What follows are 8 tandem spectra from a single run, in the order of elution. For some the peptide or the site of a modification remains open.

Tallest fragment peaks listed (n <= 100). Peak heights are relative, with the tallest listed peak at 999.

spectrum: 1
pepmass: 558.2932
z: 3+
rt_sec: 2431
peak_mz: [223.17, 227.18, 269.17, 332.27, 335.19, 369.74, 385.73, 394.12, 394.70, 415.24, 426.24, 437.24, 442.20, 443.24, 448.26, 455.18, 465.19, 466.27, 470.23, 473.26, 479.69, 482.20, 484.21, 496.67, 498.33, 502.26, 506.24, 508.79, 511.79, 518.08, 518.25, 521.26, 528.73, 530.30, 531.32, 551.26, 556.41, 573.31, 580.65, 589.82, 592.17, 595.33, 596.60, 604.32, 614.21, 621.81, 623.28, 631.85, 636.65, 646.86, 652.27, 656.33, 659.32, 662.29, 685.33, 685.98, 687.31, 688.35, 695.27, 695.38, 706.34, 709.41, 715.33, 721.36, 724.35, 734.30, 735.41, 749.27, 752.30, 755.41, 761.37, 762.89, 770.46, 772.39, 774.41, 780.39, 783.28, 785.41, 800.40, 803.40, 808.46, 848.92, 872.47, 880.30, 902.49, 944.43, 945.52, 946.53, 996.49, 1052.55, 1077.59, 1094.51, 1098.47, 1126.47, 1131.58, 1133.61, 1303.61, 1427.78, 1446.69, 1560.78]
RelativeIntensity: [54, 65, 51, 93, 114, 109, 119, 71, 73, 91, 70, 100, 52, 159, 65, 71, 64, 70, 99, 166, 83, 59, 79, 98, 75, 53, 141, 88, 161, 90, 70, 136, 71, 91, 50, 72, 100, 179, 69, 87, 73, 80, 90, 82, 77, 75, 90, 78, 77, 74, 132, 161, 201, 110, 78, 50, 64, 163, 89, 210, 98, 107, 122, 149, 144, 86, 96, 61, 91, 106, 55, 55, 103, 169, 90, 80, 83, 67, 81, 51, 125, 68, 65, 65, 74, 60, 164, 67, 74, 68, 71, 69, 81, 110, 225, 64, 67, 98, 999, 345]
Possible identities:
1. LLEGEDAHLTQYK[Formyl]K	0.80
2. LLEGEDAHLTQYKK[Formyl]	0.05
Source protein: Keratin, type I cytoskeletal 17 (KRT17, Q04695) | Taxon: Homo sapiens | Observed mass: 1671.858 Da
Marked peaks, assuming the first: y3 = 466.27; y5 = 695.38; y6 = 808.46; y7 = 945.52; y7 2+ = 473.26; y8 2+ = 508.79; y9 = 1131.58; y11 2+ = 659.32; y12 = 1446.69; y13 2+ = 780.39; y3-H2O = 448.26; y10-H2O 2+ = 621.81; y12-NH3 2+ = 715.33

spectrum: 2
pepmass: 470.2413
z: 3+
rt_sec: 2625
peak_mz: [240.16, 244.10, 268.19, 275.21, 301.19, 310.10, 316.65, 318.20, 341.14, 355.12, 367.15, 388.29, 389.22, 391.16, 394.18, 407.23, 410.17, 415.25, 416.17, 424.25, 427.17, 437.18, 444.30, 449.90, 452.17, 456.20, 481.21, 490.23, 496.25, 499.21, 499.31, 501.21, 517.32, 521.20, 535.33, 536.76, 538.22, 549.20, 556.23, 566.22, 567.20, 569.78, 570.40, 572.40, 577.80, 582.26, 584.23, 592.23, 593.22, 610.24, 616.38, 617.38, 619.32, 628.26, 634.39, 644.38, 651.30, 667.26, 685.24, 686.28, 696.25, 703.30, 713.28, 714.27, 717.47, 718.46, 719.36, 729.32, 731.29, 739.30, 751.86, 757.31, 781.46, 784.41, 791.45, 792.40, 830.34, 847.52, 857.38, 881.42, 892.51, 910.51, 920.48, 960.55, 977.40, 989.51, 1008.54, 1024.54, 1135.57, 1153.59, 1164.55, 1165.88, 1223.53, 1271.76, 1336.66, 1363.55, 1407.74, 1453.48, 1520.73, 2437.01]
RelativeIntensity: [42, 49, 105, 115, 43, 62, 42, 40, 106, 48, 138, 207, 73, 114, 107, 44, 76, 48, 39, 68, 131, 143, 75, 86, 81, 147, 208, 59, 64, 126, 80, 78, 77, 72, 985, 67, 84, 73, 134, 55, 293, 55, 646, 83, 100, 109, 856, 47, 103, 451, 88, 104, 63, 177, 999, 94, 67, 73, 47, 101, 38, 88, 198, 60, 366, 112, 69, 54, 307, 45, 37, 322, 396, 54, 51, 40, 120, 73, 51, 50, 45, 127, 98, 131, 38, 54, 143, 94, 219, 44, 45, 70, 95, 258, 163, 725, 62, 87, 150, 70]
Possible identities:
1. T[Dehydrated]TAENEFVM[Oxidation]LKK	0.40
2. TT[Dehydrated]AENEFVM[Oxidation]LKK	0.40
Source protein: Keratin, type II cytoskeletal 5 (KRT5, P13647) | Taxon: Homo sapiens | Observed mass: 1407.702 Da
Marked peaks, assuming the first: y2 = 275.21; y3 = 388.29; y4 = 535.33; y5 = 634.39; y6 = 781.46; y7 = 910.51; y8 = 1024.54; y9 = 1153.59; b5 = 499.21; b6 = 628.26; y5-CH4SO = 570.40; y8-CH4SO = 960.55; y9-H2O = 1135.57; b5-H2O = 481.21; b6-H2O = 610.24; b7-H2O = 757.31; int M[Oxidation]LK = 389.22; int NEF = 391.16; int FVM[Oxidation] = 394.18

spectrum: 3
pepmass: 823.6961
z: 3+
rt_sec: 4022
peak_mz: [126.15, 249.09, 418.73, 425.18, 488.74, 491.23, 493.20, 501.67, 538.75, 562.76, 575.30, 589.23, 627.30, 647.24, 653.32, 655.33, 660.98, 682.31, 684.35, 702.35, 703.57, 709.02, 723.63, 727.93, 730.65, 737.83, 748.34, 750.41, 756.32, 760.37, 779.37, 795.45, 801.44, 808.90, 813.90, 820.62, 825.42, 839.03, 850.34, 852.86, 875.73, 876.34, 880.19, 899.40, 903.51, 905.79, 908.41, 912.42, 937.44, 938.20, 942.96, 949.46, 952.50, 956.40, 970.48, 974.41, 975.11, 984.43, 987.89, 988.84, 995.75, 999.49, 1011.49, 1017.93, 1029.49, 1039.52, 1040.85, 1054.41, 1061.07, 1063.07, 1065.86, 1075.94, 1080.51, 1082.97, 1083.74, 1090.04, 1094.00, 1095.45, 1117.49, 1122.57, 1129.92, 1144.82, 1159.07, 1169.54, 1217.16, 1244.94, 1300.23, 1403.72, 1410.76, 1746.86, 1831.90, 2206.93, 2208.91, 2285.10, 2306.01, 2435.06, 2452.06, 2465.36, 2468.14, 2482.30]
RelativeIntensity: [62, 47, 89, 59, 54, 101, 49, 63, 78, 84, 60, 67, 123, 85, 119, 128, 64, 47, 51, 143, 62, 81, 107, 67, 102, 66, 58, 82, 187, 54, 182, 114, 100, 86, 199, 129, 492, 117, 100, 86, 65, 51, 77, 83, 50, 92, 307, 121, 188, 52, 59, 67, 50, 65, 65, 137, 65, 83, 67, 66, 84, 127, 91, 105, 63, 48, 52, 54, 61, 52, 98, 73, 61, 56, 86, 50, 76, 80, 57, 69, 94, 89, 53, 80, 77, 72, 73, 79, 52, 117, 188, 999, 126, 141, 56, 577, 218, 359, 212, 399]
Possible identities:
1. YVNNYTNSFGGEWSAPDTM[Dioxidation]KR	0.35
Observed mass: 2468.066 Da
Marked peaks: y5 = 682.31; y6 = 779.37; y8 = 937.44; y16 2+ = 908.41; y19 = 2206.93; y20 = 2306.01; b4 = 491.23; b8 = 956.40; y13-H2O 2+ = 748.34; y16-H2O 2+ = 899.40; y19-NH3 2+ = 1095.45

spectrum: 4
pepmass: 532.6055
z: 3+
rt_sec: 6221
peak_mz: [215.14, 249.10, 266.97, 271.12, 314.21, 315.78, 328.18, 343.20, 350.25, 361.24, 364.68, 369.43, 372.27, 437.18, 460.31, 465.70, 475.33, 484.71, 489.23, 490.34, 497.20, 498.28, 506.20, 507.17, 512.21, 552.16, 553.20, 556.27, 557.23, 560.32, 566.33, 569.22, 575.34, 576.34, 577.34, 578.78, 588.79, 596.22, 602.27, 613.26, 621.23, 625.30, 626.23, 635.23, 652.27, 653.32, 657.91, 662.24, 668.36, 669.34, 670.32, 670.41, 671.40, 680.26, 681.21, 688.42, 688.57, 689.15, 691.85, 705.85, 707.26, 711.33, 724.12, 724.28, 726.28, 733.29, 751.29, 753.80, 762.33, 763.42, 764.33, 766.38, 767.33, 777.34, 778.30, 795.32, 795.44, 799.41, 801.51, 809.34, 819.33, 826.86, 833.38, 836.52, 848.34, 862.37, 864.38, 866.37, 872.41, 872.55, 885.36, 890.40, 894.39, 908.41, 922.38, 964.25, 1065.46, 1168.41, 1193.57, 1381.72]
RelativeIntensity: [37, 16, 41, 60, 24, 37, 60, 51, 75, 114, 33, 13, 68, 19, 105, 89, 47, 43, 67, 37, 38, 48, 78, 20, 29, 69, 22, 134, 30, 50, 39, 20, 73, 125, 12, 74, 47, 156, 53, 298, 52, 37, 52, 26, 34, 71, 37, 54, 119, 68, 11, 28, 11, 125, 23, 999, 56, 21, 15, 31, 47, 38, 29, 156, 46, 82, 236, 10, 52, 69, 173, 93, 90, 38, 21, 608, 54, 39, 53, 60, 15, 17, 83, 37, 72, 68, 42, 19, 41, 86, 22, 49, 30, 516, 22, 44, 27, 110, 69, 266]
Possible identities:
1. GIGTNEQAIIDVLTK with an aluminium ion in place of three protons (+23.958 Da) (unlocalised)	0.90
Observed mass: 1594.795 Da
Marked peaks: y3 = 361.24; y4 = 460.31; y5 = 575.34; y6 = 688.42; y7 = 801.51; y8 = 872.55; b6 = 596.22; b7 = 724.28; b8 = 795.32; b9 = 908.41; y6-H2O = 670.41; y6-NH3 = 671.40; b7-NH3 = 707.26; b8-NH3 = 778.30; b9-H2O = 890.40

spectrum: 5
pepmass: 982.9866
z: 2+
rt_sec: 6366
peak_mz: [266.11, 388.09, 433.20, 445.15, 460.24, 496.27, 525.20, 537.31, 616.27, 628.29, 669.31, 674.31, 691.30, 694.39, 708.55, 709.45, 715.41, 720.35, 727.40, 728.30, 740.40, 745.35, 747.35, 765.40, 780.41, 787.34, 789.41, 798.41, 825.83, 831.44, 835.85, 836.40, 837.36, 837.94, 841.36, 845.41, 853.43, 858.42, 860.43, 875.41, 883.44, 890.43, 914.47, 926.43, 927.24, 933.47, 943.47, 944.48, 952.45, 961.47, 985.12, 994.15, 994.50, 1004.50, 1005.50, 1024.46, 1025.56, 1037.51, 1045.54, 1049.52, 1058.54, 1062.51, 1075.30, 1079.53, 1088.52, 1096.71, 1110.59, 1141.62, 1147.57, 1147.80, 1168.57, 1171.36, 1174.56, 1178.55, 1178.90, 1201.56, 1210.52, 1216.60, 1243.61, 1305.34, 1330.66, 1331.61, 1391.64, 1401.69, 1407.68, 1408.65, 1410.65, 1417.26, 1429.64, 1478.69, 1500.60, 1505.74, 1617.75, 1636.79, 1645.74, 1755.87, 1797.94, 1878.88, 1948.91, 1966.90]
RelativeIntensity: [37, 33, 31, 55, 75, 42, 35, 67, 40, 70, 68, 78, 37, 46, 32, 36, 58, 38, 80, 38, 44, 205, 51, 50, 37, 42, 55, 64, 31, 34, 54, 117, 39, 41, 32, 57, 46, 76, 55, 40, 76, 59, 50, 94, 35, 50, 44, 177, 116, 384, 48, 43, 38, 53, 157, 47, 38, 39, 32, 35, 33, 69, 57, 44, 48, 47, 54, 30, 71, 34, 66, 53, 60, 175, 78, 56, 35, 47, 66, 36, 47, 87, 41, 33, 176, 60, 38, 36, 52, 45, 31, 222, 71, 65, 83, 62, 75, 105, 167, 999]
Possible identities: unassigned
Observed mass: 1963.959 Da

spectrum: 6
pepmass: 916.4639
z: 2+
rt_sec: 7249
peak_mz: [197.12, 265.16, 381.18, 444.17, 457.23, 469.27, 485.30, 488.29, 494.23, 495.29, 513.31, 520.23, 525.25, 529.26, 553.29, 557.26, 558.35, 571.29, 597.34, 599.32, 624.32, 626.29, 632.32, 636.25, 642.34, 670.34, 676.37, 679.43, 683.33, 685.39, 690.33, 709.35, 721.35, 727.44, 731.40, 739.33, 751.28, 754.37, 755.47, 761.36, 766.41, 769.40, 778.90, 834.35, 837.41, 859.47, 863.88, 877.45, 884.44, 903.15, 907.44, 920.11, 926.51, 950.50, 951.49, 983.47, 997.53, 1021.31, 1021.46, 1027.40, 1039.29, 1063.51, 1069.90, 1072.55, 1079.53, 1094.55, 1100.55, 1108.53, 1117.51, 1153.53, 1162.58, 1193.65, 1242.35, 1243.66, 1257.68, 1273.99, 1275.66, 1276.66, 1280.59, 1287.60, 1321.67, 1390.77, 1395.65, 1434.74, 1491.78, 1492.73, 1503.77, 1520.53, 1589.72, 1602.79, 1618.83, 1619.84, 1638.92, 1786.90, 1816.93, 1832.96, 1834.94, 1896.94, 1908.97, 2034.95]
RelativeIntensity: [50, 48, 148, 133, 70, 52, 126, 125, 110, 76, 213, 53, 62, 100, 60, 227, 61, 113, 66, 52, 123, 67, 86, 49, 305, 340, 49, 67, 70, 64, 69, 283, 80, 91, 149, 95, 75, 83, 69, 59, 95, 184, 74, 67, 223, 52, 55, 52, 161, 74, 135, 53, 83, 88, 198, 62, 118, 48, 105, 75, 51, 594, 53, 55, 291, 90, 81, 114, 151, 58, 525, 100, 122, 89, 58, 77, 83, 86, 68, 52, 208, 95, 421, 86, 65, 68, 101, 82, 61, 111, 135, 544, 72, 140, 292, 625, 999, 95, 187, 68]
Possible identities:
1. VNDDIIVNW[Dioxidation]VNETLR	0.85
Source protein: Plastin-2 (LCP1, P13796) | Taxon: Homo sapiens | Observed mass: 1830.913 Da | Residues the ladder does not order: V1-N2, N8-W9, N11-R15
Marked peaks: y5 = 632.32; y6 = 731.40; y8 = 1063.51; y9 = 1162.58; y10 = 1275.66; y12 = 1503.77; y13 = 1618.83; b4 = 444.17; b5 = 557.26; b6 = 670.34; b7 = 769.40; y10-H2O = 1257.68; a5 = 529.26; a6 = 642.34; p-H2O 2+ = 907.44; int DDII = 457.23; y10 13C = 1276.66

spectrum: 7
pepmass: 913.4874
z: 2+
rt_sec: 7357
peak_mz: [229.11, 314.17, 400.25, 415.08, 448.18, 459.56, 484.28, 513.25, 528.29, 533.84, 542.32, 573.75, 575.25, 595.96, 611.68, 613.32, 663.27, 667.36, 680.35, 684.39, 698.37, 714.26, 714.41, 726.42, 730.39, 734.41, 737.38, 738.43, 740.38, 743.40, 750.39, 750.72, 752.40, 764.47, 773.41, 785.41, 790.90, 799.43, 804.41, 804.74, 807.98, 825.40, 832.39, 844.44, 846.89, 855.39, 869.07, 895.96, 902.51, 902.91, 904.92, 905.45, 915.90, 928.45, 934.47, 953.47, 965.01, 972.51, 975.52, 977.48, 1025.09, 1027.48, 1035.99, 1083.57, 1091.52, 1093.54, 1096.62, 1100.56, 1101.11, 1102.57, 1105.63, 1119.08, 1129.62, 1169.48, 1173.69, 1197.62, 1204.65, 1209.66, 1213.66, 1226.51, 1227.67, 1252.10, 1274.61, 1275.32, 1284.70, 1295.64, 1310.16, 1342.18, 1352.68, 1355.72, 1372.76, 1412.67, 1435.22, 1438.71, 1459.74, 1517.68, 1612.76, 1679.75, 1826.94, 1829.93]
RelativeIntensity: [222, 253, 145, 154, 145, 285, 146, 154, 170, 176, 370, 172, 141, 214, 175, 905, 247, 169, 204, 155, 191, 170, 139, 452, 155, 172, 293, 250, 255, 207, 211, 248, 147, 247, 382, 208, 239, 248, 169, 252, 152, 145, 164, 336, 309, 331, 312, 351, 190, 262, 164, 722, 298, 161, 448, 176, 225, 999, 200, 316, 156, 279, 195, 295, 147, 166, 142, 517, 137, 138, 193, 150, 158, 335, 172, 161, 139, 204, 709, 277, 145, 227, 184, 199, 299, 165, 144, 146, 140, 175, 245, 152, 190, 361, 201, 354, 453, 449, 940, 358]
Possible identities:
1. VELEAALQQAK[Formyl]EELAR	0.85
Source protein: Keratin, type II cytoskeletal 4 (KRT4, P19013) | Taxon: Homo sapiens | Observed mass: 1824.960 Da | Residues the ladder does not order: V1-E2, L3-E4, E12-L14, A15-R16
Marked peaks: y6 = 773.41; y7 = 844.44; y8 = 972.51; y9 = 1100.56; y10 = 1213.66; y11 = 1284.70; y12 = 1355.72; y14 2+ = 799.43; b2 = 229.11; b6 = 613.32; b11 = 1209.66; b14 2+ = 790.90; int LEA = 314.17

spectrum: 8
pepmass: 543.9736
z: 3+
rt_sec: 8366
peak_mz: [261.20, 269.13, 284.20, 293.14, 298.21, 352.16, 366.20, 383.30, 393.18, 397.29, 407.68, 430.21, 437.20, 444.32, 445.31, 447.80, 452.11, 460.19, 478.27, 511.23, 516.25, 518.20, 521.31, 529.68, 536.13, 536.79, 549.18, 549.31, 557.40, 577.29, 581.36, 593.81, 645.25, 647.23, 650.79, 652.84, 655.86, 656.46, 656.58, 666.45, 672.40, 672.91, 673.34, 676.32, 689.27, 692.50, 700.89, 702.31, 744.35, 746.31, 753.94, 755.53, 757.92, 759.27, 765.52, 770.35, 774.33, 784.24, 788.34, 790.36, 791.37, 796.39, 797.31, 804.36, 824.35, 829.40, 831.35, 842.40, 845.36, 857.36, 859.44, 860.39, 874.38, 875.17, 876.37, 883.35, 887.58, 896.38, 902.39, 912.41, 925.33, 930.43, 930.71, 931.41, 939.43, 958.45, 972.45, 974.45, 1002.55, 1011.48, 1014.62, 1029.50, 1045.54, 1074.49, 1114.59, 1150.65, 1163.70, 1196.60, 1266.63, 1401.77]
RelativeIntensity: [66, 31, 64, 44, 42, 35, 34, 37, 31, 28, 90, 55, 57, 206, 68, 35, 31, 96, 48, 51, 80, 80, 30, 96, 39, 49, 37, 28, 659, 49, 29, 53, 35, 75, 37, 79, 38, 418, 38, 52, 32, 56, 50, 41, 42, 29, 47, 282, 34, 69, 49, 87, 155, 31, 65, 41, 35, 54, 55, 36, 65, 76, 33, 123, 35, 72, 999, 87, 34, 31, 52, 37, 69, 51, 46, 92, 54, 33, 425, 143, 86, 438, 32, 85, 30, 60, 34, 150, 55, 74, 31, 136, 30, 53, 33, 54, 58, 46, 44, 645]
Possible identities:
1. ALTGHLEEVVLALLK and an aluminium ion in place of three protons (+23.958 Da), position not fixed by the fragments	0.35
Observed mass: 1628.899 Da
Marked peaks: y4 = 444.32; y5 = 557.40; y6 = 656.46; y7 = 755.53; y10 = 1150.65; b9 = 974.45; b11 2+ = 593.81; b8-H2O = 857.36

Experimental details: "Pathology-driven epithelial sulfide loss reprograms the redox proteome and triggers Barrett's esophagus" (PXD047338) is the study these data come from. Species: Homo sapiens. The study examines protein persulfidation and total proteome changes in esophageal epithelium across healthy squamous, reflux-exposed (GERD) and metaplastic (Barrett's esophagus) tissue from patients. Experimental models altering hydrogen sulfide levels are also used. The sample: material: esophageal biopsy. The proteins underwent trypsin digestion. Measurements were performed with timsTOF Pro 2 as the instrument.